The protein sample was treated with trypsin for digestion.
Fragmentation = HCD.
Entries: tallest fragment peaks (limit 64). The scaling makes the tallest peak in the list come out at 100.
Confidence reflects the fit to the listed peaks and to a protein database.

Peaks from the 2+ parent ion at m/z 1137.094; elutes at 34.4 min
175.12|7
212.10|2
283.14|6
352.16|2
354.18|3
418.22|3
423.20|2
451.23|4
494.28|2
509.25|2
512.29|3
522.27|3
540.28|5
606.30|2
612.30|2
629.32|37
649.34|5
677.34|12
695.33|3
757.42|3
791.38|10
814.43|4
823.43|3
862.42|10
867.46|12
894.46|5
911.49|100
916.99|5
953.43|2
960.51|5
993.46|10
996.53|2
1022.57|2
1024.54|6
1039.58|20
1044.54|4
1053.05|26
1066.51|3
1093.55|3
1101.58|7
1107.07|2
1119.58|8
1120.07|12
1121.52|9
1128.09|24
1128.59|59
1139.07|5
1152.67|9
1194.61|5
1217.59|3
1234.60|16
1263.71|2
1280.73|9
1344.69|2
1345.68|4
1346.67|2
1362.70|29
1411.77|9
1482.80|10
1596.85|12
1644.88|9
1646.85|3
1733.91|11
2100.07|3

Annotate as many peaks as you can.
y1 +R = 175.12, y3 +GW = 418.22, y5 +PN = 629.32, y6 +K = 757.42, y7 +G = 814.43, y8 +P = 911.49, y9 +K = 1039.58, y10 +L = 1152.67, y11 +Q = 1280.73, y12 +M = 1411.77, y13 +A = 1482.80, y14 +N = 1596.85, y15 +H = 1733.91, y15++ = 867.46, y16++ +V = 916.99, y17++ +S = 960.51, y19++ +GA = 1024.54, y20++ +G = 1053.05, y21++ +P = 1101.58, b4 = 283.14, b5 +A = 354.18, b7 +SV = 540.28, b8 +H = 677.34, b9 +N = 791.38, b10 +A = 862.42, b11 +M = 993.46, b12 +Q = 1121.52, b13 +L = 1234.60, b14 +K = 1362.70, b17 +PGK = 1644.88, y8-NH3 = 894.46, y20-NH3++ = 1044.54, b6-H2O = 423.20, b7-H2O = 522.27, b13-NH3 = 1217.59, b14-H2O = 1344.69, b14-NH3 = 1345.68, a7 = 512.29, a8 = 649.34, precursor-H2O++ = 1128.09, precursor-NH3++ = 1128.59, int PN = 212.10, int PGKPN = 494.28

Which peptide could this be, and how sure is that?
APGGASVHNAMQLKPGKPNGWR
Certainty: 0.99